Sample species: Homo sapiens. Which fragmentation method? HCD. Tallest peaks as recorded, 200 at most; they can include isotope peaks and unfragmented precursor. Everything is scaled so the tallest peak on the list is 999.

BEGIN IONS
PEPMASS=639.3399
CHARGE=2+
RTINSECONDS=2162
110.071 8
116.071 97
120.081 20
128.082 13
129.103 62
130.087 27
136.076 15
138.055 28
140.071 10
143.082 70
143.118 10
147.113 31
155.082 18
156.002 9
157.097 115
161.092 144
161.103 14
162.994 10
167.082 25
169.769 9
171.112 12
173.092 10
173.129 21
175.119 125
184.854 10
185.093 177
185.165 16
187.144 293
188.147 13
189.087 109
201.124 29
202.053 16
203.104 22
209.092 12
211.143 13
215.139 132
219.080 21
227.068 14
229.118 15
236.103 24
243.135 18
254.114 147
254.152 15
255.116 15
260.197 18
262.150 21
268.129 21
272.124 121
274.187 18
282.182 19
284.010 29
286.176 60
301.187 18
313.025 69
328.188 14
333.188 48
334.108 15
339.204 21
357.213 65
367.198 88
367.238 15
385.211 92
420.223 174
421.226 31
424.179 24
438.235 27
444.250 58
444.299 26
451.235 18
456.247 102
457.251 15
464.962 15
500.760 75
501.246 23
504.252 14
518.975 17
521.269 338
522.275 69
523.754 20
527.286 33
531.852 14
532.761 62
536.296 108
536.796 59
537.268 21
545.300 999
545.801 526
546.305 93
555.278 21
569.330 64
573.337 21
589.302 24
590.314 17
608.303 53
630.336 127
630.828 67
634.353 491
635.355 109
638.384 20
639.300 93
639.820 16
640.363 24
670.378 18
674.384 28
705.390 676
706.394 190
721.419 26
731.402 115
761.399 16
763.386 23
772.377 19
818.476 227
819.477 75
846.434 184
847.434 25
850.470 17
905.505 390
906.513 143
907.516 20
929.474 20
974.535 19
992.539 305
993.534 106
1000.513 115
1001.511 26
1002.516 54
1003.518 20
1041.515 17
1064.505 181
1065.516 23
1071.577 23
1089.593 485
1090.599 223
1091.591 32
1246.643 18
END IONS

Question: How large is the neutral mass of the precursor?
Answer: The calculation (m/z − 1.00728) × 2 returns 1276.665 Da.

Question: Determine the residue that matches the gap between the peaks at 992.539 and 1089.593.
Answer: The residue mass of proline (P) is 97.053, which matches the gap of 97.054.

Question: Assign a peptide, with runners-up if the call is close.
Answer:
  STPSSLALTSASR, 99%

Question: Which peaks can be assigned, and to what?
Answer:
  175.119 y1
  262.150 y2
  333.188 y3
  420.223 y4
  521.269 y5
  634.353 y6
  705.390 y7
  818.476 y8
  905.505 y9
  992.539 y10
  1089.593 y11
  545.300 y11^2+
  189.087 b2
  444.250 y9-H2O^2+
  974.535 y10-H2O
  1071.577 y11-H2O
  536.296 y11-H2O^2+
  268.129 b3-H2O
  555.278 b6-H2O
  161.092 a2
  630.336 precursor-H2O^2+
  630.828 precursor-NH3^2+
  157.097 int PS-CO
  167.082 int PS-H2O
  173.129 int SL-CO
  185.093 int PS
  187.144 int LT-CO
  201.124 int SL
  215.139 int LT
  254.114 int PSS-H2O
  272.124 int PSS
  286.176 int ALT
  385.211 int PSSL
  456.247 int PSSLA
  569.330 int PSSLAL
  188.147 int LT-CO isotope
  255.116 int PSS-H2O isotope
  421.226 y4 isotope
  457.251 int PSSLA isotope
  522.275 y5 isotope
  536.796 y11-H2O^2+ isotope
  545.801 y11^2+ isotope
  546.305 y11^2+ 2nd isotope
  635.355 y6 isotope
  706.394 y7 isotope
  819.477 y8 isotope
  906.513 y9 isotope
  907.516 y9 2nd isotope
  993.534 y10 isotope
  1090.599 y11 isotope

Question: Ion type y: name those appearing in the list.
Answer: y1, y2, y3, y4, y5, y6, y7, y8, y9, y10 and y11.

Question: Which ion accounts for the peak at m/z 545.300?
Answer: Peak m/z 545.300 -> y11^2+: the last 11 residues (PSSLALTSASR), charge 2+.